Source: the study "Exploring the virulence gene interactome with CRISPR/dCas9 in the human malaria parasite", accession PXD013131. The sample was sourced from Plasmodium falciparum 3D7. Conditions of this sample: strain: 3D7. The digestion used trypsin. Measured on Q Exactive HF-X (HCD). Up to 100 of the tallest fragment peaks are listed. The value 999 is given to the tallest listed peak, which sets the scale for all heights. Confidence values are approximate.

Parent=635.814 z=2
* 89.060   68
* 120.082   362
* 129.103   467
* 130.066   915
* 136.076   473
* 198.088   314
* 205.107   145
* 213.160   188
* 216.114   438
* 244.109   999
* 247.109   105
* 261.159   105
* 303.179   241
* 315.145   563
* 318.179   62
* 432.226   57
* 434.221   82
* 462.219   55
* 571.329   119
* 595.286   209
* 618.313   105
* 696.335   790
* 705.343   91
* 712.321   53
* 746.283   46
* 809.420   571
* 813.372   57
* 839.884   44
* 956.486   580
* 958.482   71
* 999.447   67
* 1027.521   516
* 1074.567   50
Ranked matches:
- GWAFITYEQR: 99%
Mods: none
Elemental formula: C60H83N15O16
Monoisotopic mass: 1269.6142 Da
Share of listed intensity explained: 67%
Bond coverage: 7 of 9
Protein: RNA-binding protein, putative (PF3D7_0823200, Q8IB66)
Protein positions: 48-57
Organism: Plasmodium falciparum
Order not fixed by the main ion series: G1-W2, Q9-R10
Marked peaks: {"120.08": "imm(F)", "136.08": "imm(Y)", "216.11": "a2", "244.11": "b2", "261.16": "int FI", "303.18": "y2", "315.15": "b3", "432.23": "y3", "434.22": "a4", "462.22": "b4", "595.29": "y4", "696.34": "y5", "809.42": "y6", "956.49": "y7", "1027.52": "y8"}